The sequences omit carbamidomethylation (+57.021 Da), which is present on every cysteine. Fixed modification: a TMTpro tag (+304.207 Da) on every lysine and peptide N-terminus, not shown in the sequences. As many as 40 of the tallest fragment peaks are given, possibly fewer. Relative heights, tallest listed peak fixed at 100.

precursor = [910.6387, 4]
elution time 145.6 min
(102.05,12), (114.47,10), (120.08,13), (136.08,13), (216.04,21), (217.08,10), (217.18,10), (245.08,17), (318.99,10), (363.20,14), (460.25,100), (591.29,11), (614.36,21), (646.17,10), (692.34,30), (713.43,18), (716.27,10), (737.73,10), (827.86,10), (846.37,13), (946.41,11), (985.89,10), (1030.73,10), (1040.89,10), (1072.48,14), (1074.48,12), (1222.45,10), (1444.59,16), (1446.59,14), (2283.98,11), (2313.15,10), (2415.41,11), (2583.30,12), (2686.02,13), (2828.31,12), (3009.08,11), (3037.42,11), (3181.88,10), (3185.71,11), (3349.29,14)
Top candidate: THAVS[Phospho]VSETDDY[Phospho]AEIIDEEDTYTMPSTR (confidence 0.25); or THAVSVSET[Phospho]DDY[Phospho]AEIIDEEDTYTMPSTR (confidence 0.25); or THAVSVS[Phospho]ETDDY[Phospho]AEIIDEEDTYTMPSTR (confidence 0.20); or THAVS[Phospho]VSET[Phospho]DDYAEIIDEEDTYTMPSTR (confidence 0.05); or another sequence or form (confidence 0.25)
Neutral mass: 3638.526 Da
Annotation, assuming the first: [(102.05, "immonium E"), (136.08, "immonium Y"), (216.04, "immonium Y(ph)"), (363.20, "y3+"), (460.25, "y4+"), (591.29, "y5+"), (614.36, "b3+"), (692.34, "y6+"), (713.43, "b4+"), (1444.59, "y12+")]

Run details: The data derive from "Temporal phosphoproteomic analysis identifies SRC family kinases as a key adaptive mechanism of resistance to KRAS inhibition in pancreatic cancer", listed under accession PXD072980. The sample was obtained from Homo sapiens. The sample: strain: SW1990; material: pancreatic cancer cells. Protease for the digest: trypsin. Precursors were fragmented using HCD; instrument: Orbitrap Exploris 480.